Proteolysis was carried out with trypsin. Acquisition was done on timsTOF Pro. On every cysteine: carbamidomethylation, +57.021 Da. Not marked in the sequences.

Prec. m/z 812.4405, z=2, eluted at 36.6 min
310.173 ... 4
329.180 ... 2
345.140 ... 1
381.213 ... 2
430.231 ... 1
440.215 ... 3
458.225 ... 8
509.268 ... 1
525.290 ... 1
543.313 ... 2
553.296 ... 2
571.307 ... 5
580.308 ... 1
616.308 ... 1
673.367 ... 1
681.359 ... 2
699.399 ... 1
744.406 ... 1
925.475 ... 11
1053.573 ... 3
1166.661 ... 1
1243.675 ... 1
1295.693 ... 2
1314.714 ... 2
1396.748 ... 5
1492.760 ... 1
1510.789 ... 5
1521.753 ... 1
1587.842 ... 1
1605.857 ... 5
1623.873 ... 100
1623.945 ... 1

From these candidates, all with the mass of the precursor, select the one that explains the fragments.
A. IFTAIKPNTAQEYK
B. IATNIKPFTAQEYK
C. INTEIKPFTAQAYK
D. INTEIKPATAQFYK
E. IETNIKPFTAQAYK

INTEIKPFTAQAYK, labeled C. Matched b and y fragment ions: 3 for A, 3 for B, 17 for C, 12 for D and 14 for E.

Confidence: 99%
Assigned peaks: y2 at 310.173, b3 at 329.180, int NTE at 345.140, y3 at 381.213, a4 at 430.231, b4-H2O at 440.215, b4 at 458.225, y4 at 509.268, a5 at 543.313, b5-H2O at 553.296, b5 at 571.307, y5 at 580.308, int PFTAQA at 616.308, y6 at 681.359, b6 at 699.399, y8 at 925.475, y9 at 1053.573, y10 at 1166.661, b11 at 1243.675, y11 at 1295.693, b12 at 1314.714, y12 at 1396.748, y13-H2O at 1492.760, y13 at 1510.789, prec at 1623.873